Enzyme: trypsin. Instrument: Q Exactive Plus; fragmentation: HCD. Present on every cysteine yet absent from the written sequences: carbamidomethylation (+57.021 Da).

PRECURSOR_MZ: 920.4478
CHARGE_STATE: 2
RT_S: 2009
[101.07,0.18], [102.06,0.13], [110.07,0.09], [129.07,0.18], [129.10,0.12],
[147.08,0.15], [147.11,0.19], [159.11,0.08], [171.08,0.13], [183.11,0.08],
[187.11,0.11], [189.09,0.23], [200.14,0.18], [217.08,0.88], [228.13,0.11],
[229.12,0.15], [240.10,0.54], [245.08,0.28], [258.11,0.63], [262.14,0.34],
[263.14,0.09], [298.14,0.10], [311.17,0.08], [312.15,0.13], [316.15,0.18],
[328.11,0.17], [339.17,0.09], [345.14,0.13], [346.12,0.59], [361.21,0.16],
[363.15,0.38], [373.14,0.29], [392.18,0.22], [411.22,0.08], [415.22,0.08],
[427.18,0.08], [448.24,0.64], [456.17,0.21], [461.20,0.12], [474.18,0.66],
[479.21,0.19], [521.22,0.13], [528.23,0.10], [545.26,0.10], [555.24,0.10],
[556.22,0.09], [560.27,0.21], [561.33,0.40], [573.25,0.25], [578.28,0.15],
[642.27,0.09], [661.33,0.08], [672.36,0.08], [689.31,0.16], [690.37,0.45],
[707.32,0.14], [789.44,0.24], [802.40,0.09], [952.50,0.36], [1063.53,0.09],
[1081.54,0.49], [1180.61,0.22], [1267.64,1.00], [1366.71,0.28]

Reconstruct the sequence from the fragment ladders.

Neutral precursor mass: 1838.881 Da, from m/z 920.4478 at charge 2+.

In the y series, reading runs from the C-terminus and begins at water plus a proton (19.018):
y1 147.11: +128.09 = K
y2 262.14: +115.03 = D
y3 361.21: +99.07 = V
y4 448.24: +87.03 = S
y5 561.33: +113.09 = L/I
y6 690.37: +129.04 = E
y7 789.44: +99.07 = V
y8 952.50: +163.06 = Y
y9 1081.54: +129.04 = E
y10 1180.61: +99.07 = V
y11 1267.64: +87.03 = S
y12 1366.71: +99.07 = V
Beyond the last y ion, up to the whole peptide (MH+): 473.18 = an unread stretch

b ladder, starting at 1.007 for a proton, read from the N-terminus:
b2 217.08: +216.07 = a mass that would fit D + T, or E + S
b3 346.12: +129.04 = E
b4 474.18: +128.06 = Q
b5 573.25: +99.07 = V

Sequence with mass gaps: <gap 216.07>EQVSVEYVELSVDK. Leu and Ile weigh the same, so both are written L.

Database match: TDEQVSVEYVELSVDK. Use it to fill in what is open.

The gap of 216.07 is TD, calculated 216.075.
Peptide mass: 1838.879 Da (calculated).

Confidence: 99%
Peaks accounted for: 101.07 [immonium Q] | 102.06 [immonium E] | 129.10 [y1-18] | 147.11 [y1] | 159.11 [VS-28 internal] | 187.11 [VS internal] | 189.09 [a2] | 200.14 [QV-28 internal] | 217.08 [b2] | 228.13 [QV internal] | 229.12 [VE internal] | 240.10 [EQ-18 internal] | 245.08 [DE internal] | 258.11 [EQ internal] | 262.14 [y2] | 263.14 [YV internal] | 298.14 [SVE-18 internal] | 316.15 [SVE internal] | 328.11 [b3-18] | 346.12 [b3] | 361.21 [y3] | 373.14 [DEQ internal] | 392.18 [VEY internal] | 415.22 [VSVE internal] | 448.24 [y4] | 456.17 [b4-18] | 474.18 [b4] | 479.21 [SVEY internal] | 521.22 [EYVE internal] | 545.26 [a5] | 555.24 [b5-18] | 556.22 [b5-17] | 561.33 [y5] | 573.25 [b5] | 642.27 [b6-18] | 672.36 [y6-18] | 690.37 [y6] | 789.44 [y7] | 952.50 [y8] | 1063.53 [y9-18] | 1081.54 [y9] | 1180.61 [y10] | 1267.64 [y11] | 1366.71 [y12]